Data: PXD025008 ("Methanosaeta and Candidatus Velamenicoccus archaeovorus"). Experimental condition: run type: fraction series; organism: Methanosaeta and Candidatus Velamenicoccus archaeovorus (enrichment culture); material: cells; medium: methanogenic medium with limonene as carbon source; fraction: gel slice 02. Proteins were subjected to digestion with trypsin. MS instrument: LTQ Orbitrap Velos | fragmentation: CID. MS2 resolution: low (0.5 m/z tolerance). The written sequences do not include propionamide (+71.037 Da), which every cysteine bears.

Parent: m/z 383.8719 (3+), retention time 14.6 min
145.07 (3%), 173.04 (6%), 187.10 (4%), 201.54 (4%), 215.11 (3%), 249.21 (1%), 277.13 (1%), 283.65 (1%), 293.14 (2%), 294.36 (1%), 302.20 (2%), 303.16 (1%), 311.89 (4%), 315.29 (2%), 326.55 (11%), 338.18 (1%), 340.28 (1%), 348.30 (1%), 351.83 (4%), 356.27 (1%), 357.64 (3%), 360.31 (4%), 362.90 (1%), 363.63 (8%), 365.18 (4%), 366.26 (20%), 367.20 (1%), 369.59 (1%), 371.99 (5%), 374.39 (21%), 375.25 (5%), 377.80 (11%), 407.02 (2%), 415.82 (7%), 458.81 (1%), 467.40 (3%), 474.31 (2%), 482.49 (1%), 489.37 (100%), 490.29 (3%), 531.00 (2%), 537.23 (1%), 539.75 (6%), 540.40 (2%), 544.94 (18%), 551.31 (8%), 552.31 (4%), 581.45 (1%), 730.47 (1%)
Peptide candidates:
1. ATFQNADVKR (very strong)
Molecular formula: C49H80N16O16
Theoretical neutral mass: 1148.5938 Da
Precursor mass error: +0.0 ppm
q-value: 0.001
Observed mass: 1148.594 Da
Ions assigned:
| m/z | ion |
|---|---|
| 489.37 | y8++ |
| 374.39 | b7++ |
| 326.55 | y8+++ |
| 377.80 | precursor-H2O+++ |
| 539.75 | y9++ |
| 173.04 | b2+ |
| 351.83 | y6++ |
| 145.07 | a2+ |